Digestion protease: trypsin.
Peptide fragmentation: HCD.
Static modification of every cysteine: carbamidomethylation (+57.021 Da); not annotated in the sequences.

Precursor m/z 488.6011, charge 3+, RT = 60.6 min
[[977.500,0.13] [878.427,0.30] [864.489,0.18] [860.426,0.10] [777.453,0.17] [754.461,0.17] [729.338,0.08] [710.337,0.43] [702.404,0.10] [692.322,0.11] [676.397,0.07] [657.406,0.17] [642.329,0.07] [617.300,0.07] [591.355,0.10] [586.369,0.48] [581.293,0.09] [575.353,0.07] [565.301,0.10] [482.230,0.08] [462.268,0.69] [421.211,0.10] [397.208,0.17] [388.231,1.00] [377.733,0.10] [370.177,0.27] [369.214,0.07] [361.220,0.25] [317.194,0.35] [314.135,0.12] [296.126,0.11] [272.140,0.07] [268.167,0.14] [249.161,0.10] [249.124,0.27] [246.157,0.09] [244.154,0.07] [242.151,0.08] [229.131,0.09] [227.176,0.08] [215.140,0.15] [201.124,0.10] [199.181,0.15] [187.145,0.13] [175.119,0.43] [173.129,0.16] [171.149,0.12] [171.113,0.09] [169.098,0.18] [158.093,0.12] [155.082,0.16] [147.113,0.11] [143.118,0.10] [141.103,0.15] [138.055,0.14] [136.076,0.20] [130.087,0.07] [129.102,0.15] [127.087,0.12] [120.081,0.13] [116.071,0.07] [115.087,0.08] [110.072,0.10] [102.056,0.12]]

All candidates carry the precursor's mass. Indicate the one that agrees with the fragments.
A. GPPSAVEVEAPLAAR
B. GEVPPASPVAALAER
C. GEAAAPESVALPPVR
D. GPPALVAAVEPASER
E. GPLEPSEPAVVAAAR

Best fit: E
Count the b and y ions that match: 4 for A, 1 for B, 1 for C, 2 for D and 16 for E.

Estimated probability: 99%
Fragment assignments:
102.06 immonium E
127.09 a2
141.10 int PA-CO
143.12 int AV-CO
155.08 b2
158.09 y1-NH3
169.10 int PA
171.11 int AV
175.12 y1
229.13 y2-NH3
242.15 int VAA
244.15 y5++
246.16 y2
268.17 b3
296.13 int EPS-H2O
314.14 int EPS
317.19 y3
369.21 a4
377.73 y8++
388.23 y4
397.21 b4
581.29 b6
586.37 y6
657.41 y7
692.32 b7-H2O
710.34 b7
754.46 y8
878.43 b9
977.50 b10